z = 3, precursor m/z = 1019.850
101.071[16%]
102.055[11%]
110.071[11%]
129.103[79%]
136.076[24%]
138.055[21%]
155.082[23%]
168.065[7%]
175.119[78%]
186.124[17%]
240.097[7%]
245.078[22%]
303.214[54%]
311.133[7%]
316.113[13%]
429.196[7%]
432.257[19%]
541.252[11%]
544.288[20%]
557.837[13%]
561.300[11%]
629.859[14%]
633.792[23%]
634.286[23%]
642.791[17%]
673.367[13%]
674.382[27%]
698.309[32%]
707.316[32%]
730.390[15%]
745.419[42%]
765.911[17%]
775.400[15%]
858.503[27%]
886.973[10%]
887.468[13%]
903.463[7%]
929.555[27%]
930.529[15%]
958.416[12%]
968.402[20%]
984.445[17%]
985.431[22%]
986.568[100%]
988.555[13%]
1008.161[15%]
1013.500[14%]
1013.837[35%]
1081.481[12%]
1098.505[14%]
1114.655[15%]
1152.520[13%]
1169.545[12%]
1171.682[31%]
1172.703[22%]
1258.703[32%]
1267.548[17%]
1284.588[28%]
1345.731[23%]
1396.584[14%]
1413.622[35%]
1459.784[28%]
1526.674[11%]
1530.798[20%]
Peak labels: 175.119 y1 +R | 303.214 y2 +K | 432.257 y3 +E | 561.300 y4 +E | 674.382 y5 +L | 745.419 y6 +A | 858.503 y7 +L | 929.555 y8 +A | 986.568 y9 +G | 1114.655 y10 +K | 557.837 y10^2 | 1171.682 y11 +G | 1258.703 y12 +S | 629.859 y12^2 | 1345.731 y13 +S | 673.367 y13^2 | 1459.784 y14 +N | 730.390 y14^2 | 1530.798 y15 +A | 765.911 y15^2 | 886.973 y17^2 +EI | 985.431 b8 | 1098.505 b9 +L | 1169.545 b10 +A | 1284.588 b11 +D | 642.791 b11^2 | 1413.622 b12 +E | 707.316 b12^2 | 311.133 b3-17 | 968.402 b8-17 | 1081.481 b9-17 | 541.252 b9-17^2 | 1152.520 b10-17 | 1267.548 b11-17 | 633.792 b11-18^2 | 634.286 b11-17^2 | 1396.584 b12-17 | 698.309 b12-18^2 | 101.071 a1 | 1013.500 parent-18^3 | 1013.837 parent-17^3 | 186.124 internal GK | 245.078 internal DE | 316.113 internal ADE | 429.196 internal DELA | 102.055 imm. E | 887.468 y17^2 isotope
Ranking:
  QAQQERDELADEIANSSGKGALALEEKR isolated at M+1, fairly high, 90%
Mods: none
Elemental formula: C125H210N40O49
Backbone bonds with an ion: 20 of 27
Taxon: Homo sapiens
Neutral mass: 3056.528 Da (M+1 peak)
Residues whose order the peaks leave open: Q1-E8

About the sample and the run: The sample was taken from Homo sapiens. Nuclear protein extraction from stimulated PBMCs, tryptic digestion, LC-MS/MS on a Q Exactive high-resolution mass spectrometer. Experimental condition: material: peripheral blood mononuclear cells; treatment: inflammatory stimulation; extract: nuclear proteins; method: Q Exactive LC-MS/MS. The peptides come from proteins digested with trypsin. The peptide ions were fragmented by HCD.